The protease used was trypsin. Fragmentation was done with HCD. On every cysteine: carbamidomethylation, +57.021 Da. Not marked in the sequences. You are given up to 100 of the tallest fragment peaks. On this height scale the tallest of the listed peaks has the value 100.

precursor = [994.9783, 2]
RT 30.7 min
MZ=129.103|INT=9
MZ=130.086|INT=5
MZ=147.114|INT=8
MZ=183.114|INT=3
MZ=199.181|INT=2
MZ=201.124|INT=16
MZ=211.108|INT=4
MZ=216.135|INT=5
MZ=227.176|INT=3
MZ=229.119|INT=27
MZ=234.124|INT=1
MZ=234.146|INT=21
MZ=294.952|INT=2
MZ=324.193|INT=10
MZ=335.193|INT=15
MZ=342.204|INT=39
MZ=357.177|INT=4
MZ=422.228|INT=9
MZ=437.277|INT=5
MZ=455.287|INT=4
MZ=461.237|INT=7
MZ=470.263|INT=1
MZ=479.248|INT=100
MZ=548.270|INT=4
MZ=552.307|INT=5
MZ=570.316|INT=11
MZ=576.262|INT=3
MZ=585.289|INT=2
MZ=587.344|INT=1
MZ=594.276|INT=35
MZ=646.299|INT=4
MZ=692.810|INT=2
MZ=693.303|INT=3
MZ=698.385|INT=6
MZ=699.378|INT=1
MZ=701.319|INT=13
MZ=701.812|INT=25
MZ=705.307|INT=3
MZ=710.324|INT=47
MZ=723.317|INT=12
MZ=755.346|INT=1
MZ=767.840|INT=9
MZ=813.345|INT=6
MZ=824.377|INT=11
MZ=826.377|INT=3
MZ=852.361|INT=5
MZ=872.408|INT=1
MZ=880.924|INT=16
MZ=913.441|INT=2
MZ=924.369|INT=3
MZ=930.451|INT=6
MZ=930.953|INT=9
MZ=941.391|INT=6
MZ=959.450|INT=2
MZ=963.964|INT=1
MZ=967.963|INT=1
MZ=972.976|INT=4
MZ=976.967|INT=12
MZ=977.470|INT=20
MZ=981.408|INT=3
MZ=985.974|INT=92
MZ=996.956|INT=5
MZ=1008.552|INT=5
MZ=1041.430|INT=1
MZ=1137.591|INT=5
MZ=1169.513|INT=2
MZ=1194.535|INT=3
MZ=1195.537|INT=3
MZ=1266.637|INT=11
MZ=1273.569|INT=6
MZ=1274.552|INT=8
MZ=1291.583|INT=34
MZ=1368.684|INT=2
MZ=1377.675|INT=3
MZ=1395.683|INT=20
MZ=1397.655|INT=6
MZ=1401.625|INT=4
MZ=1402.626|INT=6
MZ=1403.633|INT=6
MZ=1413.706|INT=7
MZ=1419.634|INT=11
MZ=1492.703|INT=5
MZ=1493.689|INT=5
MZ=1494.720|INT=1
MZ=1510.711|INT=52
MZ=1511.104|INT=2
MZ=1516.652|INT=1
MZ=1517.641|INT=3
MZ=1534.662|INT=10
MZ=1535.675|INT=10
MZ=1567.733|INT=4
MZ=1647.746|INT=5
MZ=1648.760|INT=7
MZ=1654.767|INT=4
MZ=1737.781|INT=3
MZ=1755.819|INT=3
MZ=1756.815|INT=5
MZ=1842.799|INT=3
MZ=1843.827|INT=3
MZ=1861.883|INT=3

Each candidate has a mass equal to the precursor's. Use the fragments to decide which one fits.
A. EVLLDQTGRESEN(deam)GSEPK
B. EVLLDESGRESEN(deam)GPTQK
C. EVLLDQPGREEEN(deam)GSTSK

C, i.e. EVLLDQPGREEEN(deam)GSTSK.

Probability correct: 99%
What each peak is: y1+ = 147.114; y2+ = 234.146; y3+ = 335.193; y4+ = 422.228; y5+ = 479.248; y6+ = 594.276; y7+ = 723.317; y8+ = 852.361; y9+ = 981.408; y11+ = 1194.535; y12+ = 1291.583; y12++ = 646.299; y13+ = 1419.634; y13++ = 710.324; y14+ = 1534.662; y14++ = 767.840; y15+ = 1647.746; y15++ = 824.377; y16++ = 880.924; y17++ = 930.451; b2+ = 229.119; b3+ = 342.204; b4+ = 455.287; b5+ = 570.316; b6+ = 698.385; b9+ = 1008.552; b10+ = 1137.591; b11+ = 1266.637; b12+ = 1395.683; b13+ = 1510.711; b14+ = 1567.733; b15+ = 1654.767; b16+ = 1755.819; y1-H2O+ = 129.103; y1-NH3+ = 130.086; y2-H2O+ = 216.135; y5-H2O+ = 461.237; y6-H2O+ = 576.262; y7-H2O+ = 705.307; y12-H2O+ = 1273.569; y12-NH3+ = 1274.552; y13-H2O+ = 1401.625; y13-NH3+ = 1402.626; y13-H2O++ = 701.319; y13-NH3++ = 701.812; y14-H2O+ = 1516.652; y14-NH3+ = 1517.641; y16-NH3++ = 872.408; b2-H2O+ = 211.108; b3-H2O+ = 324.193; b4-H2O+ = 437.277; b5-H2O+ = 552.307; b12-H2O+ = 1377.675; b13-H2O+ = 1492.703; b13-NH3+ = 1493.689; b16-H2O+ = 1737.781; a2+ = 201.124; prec-H2O++ = 985.974; internal LL-CO = 199.181; internal LL = 227.176; internal LDQ = 357.177; internal LLDQ = 470.263; y17++ 13C = 930.953; y11+ 13C = 1195.537; y13-NH3+ 13C = 1403.633; y14+ 13C = 1535.675; y15+ 13C = 1648.760; b16+ 13C = 1756.815